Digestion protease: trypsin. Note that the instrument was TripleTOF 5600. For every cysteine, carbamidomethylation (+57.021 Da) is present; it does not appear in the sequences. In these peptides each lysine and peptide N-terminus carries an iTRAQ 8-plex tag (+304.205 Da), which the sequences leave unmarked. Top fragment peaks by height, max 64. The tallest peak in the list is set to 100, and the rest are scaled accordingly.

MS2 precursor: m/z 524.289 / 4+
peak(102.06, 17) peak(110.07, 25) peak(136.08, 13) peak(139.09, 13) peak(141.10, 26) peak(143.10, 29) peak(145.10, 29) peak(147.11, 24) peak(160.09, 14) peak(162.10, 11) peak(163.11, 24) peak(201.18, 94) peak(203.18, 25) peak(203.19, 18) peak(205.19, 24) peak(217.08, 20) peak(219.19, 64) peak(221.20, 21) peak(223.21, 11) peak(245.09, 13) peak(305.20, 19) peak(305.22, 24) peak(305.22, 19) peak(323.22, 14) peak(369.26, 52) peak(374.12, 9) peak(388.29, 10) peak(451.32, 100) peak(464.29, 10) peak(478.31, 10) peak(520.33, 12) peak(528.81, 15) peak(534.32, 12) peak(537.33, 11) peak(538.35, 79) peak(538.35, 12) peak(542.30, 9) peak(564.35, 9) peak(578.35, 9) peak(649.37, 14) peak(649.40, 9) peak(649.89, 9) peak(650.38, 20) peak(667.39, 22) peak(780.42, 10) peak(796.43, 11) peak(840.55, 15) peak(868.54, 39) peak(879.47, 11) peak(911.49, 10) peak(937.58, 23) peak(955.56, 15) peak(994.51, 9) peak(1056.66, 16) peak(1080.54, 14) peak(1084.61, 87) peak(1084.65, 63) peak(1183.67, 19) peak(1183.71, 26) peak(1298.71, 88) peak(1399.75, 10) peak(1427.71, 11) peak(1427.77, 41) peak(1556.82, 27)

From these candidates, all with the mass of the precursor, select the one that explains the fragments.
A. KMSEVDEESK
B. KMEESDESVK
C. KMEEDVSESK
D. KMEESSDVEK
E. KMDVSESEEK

Choose A, KMSEVDEESK. Count the b and y ions that match: 11 for A, 3 for B, 7 for C, 3 for D and 5 for E.

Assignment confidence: very strong
Identified fragments:
b1(2+)	369.26
internal-DEE	374.12
y1	451.32
y2	538.35
y3-18	649.37
y3	667.39
y4	796.43
a2	840.55
b2	868.54
b3-18	937.58
b4	1084.61
b5	1183.71
b6	1298.71
b7	1427.77
b8	1556.82